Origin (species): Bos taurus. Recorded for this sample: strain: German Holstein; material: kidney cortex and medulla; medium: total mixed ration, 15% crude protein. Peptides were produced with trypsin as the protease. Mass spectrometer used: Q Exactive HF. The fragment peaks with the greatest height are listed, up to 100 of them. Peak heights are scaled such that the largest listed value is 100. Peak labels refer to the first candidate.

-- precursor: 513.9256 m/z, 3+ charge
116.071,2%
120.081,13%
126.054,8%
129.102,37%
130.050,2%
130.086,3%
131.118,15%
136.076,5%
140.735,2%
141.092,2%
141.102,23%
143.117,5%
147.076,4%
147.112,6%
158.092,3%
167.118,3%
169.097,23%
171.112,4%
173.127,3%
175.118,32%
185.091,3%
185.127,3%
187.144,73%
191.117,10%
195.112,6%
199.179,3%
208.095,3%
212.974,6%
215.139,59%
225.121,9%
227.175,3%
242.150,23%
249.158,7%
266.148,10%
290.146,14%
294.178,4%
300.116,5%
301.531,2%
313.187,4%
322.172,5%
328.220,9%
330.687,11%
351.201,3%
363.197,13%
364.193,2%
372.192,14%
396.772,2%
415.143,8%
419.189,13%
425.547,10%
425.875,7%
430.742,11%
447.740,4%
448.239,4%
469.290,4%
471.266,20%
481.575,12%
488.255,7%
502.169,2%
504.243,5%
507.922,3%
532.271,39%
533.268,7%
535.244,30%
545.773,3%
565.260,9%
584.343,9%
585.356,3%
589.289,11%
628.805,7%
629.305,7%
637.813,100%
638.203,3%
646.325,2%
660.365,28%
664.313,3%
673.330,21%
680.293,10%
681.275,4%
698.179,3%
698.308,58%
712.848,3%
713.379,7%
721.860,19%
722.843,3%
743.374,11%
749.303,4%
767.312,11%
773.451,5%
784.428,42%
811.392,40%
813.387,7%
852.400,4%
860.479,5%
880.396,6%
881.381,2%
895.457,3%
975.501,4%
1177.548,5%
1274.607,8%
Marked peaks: y1-NH3 = 158.09, a2 = 167.12, y1 = 175.12, b2 = 195.11, b3 = 266.15, y2 = 290.15, internal PSD = 300.12, y5-NH3++ = 322.17, y5++ = 330.69, b4 = 363.20, internal PSDD = 415.14, y3 = 419.19, y11+++ = 425.55, y7++ = 430.74, y13+++ = 481.58, y8++ = 488.26, parent-H2O+++ = 507.92, y4 = 532.27, y9++ = 545.77, b6 = 565.26, y10++ = 589.29, y11-H2O++ = 628.81, y11-NH3++ = 629.31, y11++ = 637.81, y5 = 660.37, y12++ = 673.33, b7 = 680.29, y13-H2O++ = 712.85, y13++ = 721.86, b8-H2O = 749.30, b8 = 767.31, y6 = 773.45, y7 = 860.48, b9 = 880.40, y8 = 975.50, y10 = 1177.55, y11 = 1274.61
First choice: PPAPSDDSIKIEDR [0.99]
PTMs: none
Calculated monoisotopic mass: 1538.7577 Da
Precursor mass error: -1.7 ppm
Share of listed intensity explained: 41%
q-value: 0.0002
Precursor neutral mass: 1538.755 Da
Termini: one end was not made by the enzyme
Stretches of unproven order: none